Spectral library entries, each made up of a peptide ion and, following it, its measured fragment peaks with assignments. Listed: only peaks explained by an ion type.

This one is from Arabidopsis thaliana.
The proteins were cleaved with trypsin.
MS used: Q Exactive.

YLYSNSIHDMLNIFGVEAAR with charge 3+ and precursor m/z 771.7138
    173.128  9 <internal SI-CO>
    175.118  18 <y1>
    201.123  8 <internal SI>
    219.079  12 <internal DM-CO>
    247.075  8 <internal DM>
    249.159  71 <a2>
    277.153  37 <b2>
    317.191  12 <y3>
    341.217  22 <internal LNI>
    446.236  18 <y4>
    545.302  11 <y5>
    547.253  10 <b9++>
    602.323  68 <y6>
    736.869  15 <y13++>
    749.391  100 <y7>
    862.479  21 <y8>
    937.469  18 <y17++>
    976.520  31 <y9>
    1010.480  19 <y18-NH3++>
    1018.994  73 <y18++>
    1075.541  7 <y19++>
    1089.598  9 <y10>
    1335.668  21 <y12>
    1451.664  27 <b12>
    1472.735  20 <y13>
Confidence in the match: near certain, 99%

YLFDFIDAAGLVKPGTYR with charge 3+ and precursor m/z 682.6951
    175.119  8 <y1>
    187.071  3 <internal DA>
    229.118  4 <internal ID>
    235.109  15 <internal FD-CO>
    249.159  100 <a2>
    258.109  4 <internal DAA>
    263.104  22 <internal FD>
    277.156  39 <b2>
    300.155  5 <internal IDA>
    315.131  4 <internal DAAG>
    376.185  17 <internal LFD>
    410.170  20 <internal FDF>
    491.213  4 <internal DFID>
    495.791  6 <y9++>
    531.312  9 <y10++>
    539.248  6 <b4>
    566.826  20 <y11++>
    593.303  65 <y5>
    624.340  36 <y12++>
    680.883  31 <y13++>
    721.398  35 <y6>
    754.415  42 <y14++>
    803.413  5 <y15-NH3++>
    811.928  43 <y15++>
    820.464  32 <y7>
    885.463  90 <y16++>
    933.549  12 <y8>
    990.570  63 <y9>
    1061.608  36 <y10>
    1132.647  23 <y11>
    1247.673  47 <y12>
    1360.764  10 <y13>
Confidence in the match: near certain, 99%

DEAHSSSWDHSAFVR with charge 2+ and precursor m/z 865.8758
    175.119  18 <y1>
    181.107  4 <internal AH-CO>
    209.102  8 <internal AH>
    225.098  9 <internal HS>
    245.076  8 <b2>
    296.135  4 <internal AHS>
    425.179  21 <a4>
    453.171  31 <b4>
    492.291  6 <y4>
    540.203  16 <b5>
    579.323  14 <y5>
    609.227  6 <b6-H2O>
    627.232  7 <b6>
    696.258  5 <b7-H2O>
    699.319  24 <y12-H2O++>
    708.325  69 <y12++>
    716.380  60 <y6>
    743.842  41 <y13++>
    808.363  21 <y14++>
    831.410  14 <y7>
    856.872  83 <p-H2O++>
    1017.485  23 <y8>
    1104.524  24 <y9>
    1191.550  49 <y10>
    1260.567  6 <y11-H2O>
    1278.583  100 <y11>
    1415.638  11 <y12>
Confidence in the match: near certain, 99%

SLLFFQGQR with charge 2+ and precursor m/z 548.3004
    158.092  3 <y1-NH3>
    173.128  76 <a2>
    175.118  15 <y1>
    186.088  2 <internal QG>
    201.123  54 <b2>
    233.164  13 <internal LF-CO>
    261.159  6 <internal LF>
    276.134  3 <internal FQ>
    286.149  2 <y2-NH3>
    303.174  3 <y2>
    314.206  18 <b3>
    360.198  14 <y3>
    471.231  4 <y4-NH3>
    488.256  22 <y4>
    635.325  76 <y5>
    765.372  5 <y6-NH3>
    782.391  100 <y6>
    895.472  63 <y7>
Confidence in the match: near certain, 99%

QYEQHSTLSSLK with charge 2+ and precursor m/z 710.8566
    147.113  9 <y1>
    240.097  2 <internal EQ-H2O>
    242.189  2 <y2-H2O>
    258.107  2 <internal EQ>
    260.199  4 <y2>
    264.134  7 <a2>
    274.117  4 <b2-H2O>
    275.101  2 <b2-NH3>
    292.129  2 <b2>
    347.229  5 <y3>
    403.158  3 <b3-H2O>
    404.147  2 <b3-NH3>
    416.250  2 <y4-H2O>
    421.174  4 <b3>
    434.258  8 <y4>
    436.748  3 <y8++>
    491.769  5 <y9-H2O++>
    531.225  4 <b4-H2O>
    556.291  3 <y10-H2O++>
    648.393  6 <y6>
    668.278  2 <b5-H2O>
    701.847  100 <p-H2O++>
    735.424  17 <y7>
    872.488  15 <y8>
    970.428  4 <b8-NH3>
    1000.531  4 <y9>
    1057.464  3 <b9-NH3>
    1129.592  10 <y10>
    1292.660  3 <y11>
Confidence in the match: near certain, 99%